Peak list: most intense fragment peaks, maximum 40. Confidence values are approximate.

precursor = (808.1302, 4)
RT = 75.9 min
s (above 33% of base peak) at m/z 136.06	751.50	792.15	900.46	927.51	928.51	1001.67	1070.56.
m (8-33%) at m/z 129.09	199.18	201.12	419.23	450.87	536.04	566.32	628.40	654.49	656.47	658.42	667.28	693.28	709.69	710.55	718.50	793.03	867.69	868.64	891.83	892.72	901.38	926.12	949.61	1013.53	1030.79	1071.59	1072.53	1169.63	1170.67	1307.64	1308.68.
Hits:
1) ISRVEAEDLGVYYCFQ(+0.98)GSHFPYTFGGGTK | very weak, 30%
2) something else | moderate, 70%
Ion assignments: y1-H2O = 129.09; Imm-Y = 136.06; b2 = 201.12; y5 = 419.23; b8++ = 450.87; b10++ = 536.04; y6 = 566.32; a6 = 628.40; b6 = 656.47; y7 = 667.28; y16++ = 867.69; b8 = 900.46; b8 isotope = 901.38; y9 = 927.51; y9 isotope = 928.51; y17++ = 949.61; b9 = 1013.53; y18++ = 1030.79; b10 = 1070.56; b10 isotope = 1071.59; b11 = 1169.63; b11 isotope = 1170.67

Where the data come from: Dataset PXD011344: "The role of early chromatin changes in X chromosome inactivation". Biological source: Mus musculus. Recorded for this sample: strain: TX1072 female embryonic stem cell line or derived clone; material: embryonic stem cell nuclear extract; extract: anti-FLAG immunoprecipitation, on-bead digest. Protein cleavage by trypsin. MS/MS on Orbitrap Fusion, fragmentation by HCD. MS2 resolution: low (0.5 m/z tolerance).